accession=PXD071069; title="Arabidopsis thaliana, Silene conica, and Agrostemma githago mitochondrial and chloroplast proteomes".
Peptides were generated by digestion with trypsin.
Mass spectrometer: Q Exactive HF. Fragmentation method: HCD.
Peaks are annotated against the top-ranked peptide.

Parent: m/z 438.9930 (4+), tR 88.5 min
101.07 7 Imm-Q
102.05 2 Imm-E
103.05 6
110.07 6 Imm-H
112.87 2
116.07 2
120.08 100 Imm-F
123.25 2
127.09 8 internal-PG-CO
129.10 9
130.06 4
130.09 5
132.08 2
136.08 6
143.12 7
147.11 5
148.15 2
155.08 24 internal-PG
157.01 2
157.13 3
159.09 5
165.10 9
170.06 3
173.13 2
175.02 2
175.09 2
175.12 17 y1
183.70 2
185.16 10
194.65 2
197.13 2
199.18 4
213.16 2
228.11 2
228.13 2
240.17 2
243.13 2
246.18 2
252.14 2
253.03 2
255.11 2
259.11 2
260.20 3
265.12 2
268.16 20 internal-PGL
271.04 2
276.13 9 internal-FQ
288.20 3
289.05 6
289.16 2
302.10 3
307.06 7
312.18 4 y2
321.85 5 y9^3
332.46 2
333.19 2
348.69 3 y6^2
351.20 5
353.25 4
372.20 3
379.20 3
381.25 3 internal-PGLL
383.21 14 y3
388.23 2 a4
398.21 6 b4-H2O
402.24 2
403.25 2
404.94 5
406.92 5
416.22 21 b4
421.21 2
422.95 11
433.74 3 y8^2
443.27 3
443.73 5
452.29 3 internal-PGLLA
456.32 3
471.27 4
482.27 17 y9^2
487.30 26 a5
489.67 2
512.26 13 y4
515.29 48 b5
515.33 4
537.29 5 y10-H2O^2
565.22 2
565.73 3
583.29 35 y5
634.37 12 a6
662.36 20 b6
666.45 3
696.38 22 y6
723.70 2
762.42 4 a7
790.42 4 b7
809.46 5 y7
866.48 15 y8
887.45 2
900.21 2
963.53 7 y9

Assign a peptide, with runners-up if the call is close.
RGTTVFQPGLLAEAHR 99%